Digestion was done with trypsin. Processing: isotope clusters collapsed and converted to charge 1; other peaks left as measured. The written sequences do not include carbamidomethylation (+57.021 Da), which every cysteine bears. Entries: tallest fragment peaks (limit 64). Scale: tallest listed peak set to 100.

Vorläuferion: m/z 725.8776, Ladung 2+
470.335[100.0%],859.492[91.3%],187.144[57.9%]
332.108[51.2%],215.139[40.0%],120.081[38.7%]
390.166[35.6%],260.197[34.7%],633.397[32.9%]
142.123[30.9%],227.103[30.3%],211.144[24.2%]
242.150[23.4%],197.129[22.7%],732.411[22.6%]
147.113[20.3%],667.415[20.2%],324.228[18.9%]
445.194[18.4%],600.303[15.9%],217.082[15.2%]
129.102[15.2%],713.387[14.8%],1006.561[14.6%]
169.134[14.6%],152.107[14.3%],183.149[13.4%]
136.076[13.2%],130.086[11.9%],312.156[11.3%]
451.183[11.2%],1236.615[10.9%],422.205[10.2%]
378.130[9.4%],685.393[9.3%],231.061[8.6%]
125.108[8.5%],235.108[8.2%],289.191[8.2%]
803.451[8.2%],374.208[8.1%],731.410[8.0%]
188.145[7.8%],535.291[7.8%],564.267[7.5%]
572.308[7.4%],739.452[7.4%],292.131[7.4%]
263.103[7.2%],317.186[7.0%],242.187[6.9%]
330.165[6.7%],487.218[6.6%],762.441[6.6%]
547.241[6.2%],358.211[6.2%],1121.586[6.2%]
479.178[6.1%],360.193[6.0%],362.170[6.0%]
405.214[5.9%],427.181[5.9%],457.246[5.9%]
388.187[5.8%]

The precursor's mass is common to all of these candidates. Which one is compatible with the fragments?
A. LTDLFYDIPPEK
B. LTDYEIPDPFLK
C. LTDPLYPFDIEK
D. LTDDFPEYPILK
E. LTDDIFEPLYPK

LTDDFPEYPILK, listed as D.

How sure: 99%
What each peak is: 120.08 [imm(F)], 129.10 [y1-H2O], 130.09 [y1-NH3], 136.08 [imm(Y)], 147.11 [y1], 183.15 [internal-PI-CO], 187.14 [a2], 188.15 [a2 iso1], 197.13 [b2-H2O], 211.14 [internal-PI], 215.14 [b2], 217.08 [internal-TD], 227.10 [internal-PE], 231.06 [internal-DD], 235.11 [internal-DF-CO], 242.19 [y2-H2O], 260.20 [y2], 263.10 [internal-DF], 312.16 [b3-H2O], 324.23 [internal-PIL], 330.17 [b3], 332.11 [internal-TDD], 374.21 [internal-YPI], 378.13 [internal-DDF], 390.17 [internal-PEY], 427.18 [b4-H2O], 445.19 [b4], 470.34 [y4], 479.18 [internal-TDDF], 487.22 [internal-PEYP], 600.30 [internal-PEYPI], 633.40 [y5], 713.39 [internal-PEYPIL], 762.44 [y6], 859.49 [y7], 1006.56 [y8], 1121.59 [y9], 1236.62 [y10]